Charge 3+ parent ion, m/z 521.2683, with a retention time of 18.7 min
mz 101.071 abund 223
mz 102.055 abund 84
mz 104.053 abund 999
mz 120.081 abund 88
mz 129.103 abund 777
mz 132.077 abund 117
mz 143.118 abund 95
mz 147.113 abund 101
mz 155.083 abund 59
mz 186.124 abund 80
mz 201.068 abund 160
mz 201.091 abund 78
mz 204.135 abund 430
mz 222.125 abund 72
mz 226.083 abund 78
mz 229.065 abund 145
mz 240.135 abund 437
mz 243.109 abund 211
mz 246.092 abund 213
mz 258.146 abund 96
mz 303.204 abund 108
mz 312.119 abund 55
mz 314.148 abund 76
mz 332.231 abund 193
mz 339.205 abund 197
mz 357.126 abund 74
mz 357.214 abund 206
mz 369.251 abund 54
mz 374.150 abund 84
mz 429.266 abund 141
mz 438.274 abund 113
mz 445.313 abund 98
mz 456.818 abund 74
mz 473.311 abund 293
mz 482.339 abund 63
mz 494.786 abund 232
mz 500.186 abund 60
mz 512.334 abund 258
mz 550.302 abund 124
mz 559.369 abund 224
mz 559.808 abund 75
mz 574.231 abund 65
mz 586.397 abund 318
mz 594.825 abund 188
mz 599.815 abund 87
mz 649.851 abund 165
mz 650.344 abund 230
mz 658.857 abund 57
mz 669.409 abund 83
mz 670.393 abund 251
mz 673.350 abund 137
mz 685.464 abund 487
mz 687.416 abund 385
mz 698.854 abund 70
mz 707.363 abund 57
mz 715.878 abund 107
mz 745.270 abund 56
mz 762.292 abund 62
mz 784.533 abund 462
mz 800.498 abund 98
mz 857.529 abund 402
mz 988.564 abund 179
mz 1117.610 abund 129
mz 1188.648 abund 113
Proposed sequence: MNQAEMGIQNLKGK
Assignment confidence: confident
Also possible: none in contention
Chemical formula: C64H112N20O21S2 | Monoisotopic mass: 1560.7752 Da | Intensity explained: 59% | Bond coverage: 12 of 13 | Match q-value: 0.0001 | Measured neutral mass: 1560.783 Da | Order taken from the database: Q9-N10
Ion assignments: imm(Q) 101.071, imm(E) 102.055, imm(M) 104.053, y1-H2O 129.103, y1 147.113, y2-H2O 186.124, y2 204.135, b2-NH3 229.065, int. NQ 243.109, b2 246.092, int. NQA 314.148, y3 332.231, b3-NH3 357.126, b3 374.150, y8(2+) 429.266, y4 445.313, y9(2+) 494.786, y10-H2O(2+) 550.302, b5 574.231, y11(2+) 594.825, y12-H2O(2+) 649.851, y12-NH3(2+) 650.344, y12(2+) 658.857, y6-NH3 670.393, y6 687.416, y13-NH3(2+) 707.363, y13(2+) 715.878, b7-NH3 745.270, b7 762.292, y7 800.498, y8 857.529, y9 988.564, y10 1117.610, y11 1188.648
Further peaks fit a co-eluting peptide: EKVVIGLVGK (2+, m/z 521.34): b2 258.146, y3 303.204, b3 357.214, y5 473.311, y6 586.397, y7 685.464, y8 784.533

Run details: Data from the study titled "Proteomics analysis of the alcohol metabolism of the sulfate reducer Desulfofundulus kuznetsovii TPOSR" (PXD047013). Sample: Desulfofundulus sp. TPOSR. Peptides were produced with trypsin as the protease. Instrument and fragmentation method: Orbitrap Exploris 480, HCD.